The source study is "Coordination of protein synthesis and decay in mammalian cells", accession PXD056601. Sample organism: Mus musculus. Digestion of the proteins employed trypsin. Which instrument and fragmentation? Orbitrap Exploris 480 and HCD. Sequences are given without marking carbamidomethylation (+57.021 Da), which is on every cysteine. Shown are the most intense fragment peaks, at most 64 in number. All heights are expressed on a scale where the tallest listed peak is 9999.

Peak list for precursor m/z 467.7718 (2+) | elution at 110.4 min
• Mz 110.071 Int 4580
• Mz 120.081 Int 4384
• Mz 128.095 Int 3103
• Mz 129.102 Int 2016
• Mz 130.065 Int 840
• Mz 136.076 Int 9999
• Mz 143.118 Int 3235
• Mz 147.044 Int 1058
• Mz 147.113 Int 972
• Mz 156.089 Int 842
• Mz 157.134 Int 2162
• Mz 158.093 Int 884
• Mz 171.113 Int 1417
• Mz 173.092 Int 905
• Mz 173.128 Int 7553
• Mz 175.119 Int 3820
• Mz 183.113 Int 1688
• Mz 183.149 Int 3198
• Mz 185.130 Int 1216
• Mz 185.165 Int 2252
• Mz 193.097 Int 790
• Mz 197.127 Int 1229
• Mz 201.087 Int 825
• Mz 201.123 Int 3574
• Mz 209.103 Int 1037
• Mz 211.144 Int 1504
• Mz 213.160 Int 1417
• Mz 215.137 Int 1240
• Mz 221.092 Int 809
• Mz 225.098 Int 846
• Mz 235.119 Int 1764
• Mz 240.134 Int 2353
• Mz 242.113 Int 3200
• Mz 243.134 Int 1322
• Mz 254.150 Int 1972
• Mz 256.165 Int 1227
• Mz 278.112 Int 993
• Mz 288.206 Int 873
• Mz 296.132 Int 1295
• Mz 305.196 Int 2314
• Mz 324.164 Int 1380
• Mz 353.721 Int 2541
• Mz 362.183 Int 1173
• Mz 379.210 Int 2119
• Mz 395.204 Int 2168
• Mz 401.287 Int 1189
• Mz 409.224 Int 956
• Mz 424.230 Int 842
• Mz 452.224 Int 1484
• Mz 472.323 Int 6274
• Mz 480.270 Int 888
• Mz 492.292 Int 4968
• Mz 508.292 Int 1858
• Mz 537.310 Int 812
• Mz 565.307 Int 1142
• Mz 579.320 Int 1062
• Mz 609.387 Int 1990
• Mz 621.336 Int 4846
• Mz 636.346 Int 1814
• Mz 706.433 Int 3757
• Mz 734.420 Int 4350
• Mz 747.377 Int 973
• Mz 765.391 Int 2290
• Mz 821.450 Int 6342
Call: LSLELFGR (99%)
Modifications: none; Formula: C43H71N11O12; Error: +0.7 ppm; Explained intensity: 32%; Bonds covered: 6 of 7; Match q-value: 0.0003; Source protein: E3 ubiquitin-protein ligase UBR5 (Ubr5, Q80TP3); Protein positions: 2185-2192; Species: Mus musculus; Neutral mass: 933.529 Da; Stretches of unproven order: F6-G7
Peak assignments:
ion	m/z
immonium F	120.081
y1-NH3+	158.093
a2+	173.128
y1+	175.119
b2-H2O+	183.113
b2+	201.123
y3-NH3+	362.183
y3+	379.210
y4+	492.292
y5+	621.336
y6+	734.420
y7+	821.450